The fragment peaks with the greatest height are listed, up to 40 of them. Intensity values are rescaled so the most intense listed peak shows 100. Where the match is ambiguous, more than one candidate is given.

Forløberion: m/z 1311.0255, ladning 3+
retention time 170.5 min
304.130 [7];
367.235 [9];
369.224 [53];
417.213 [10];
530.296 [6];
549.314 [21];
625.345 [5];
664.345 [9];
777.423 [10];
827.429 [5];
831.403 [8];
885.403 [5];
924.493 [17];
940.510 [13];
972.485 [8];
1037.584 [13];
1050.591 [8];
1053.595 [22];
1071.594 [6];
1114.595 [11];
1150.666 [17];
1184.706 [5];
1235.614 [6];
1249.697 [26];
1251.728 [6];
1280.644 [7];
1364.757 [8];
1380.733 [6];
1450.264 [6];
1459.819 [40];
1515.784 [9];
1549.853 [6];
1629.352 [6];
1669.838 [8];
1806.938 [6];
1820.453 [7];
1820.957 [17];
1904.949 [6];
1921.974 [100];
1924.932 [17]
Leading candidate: (+57.02)-FSPLTANLMNLLAENGRLGNTQGIISAFSTIMSVHR
ID confidence: 30%
Other candidates: none in contention
Peak assignments: y34++ isotope at 1820.96; y21-NH3++ at 1114.60; y28++ at 1515.78; b15-NH3 at 1669.84; y34++ at 1820.45; y30++ at 1629.35; y11 at 1235.61; y27++ at 1450.26

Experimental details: Organism(s): Mus musculus. Sample details: genotype: wild type. The digest was prepared with trypsin. The instrument was Q Exactive Plus, and the fragmentation method was HCD.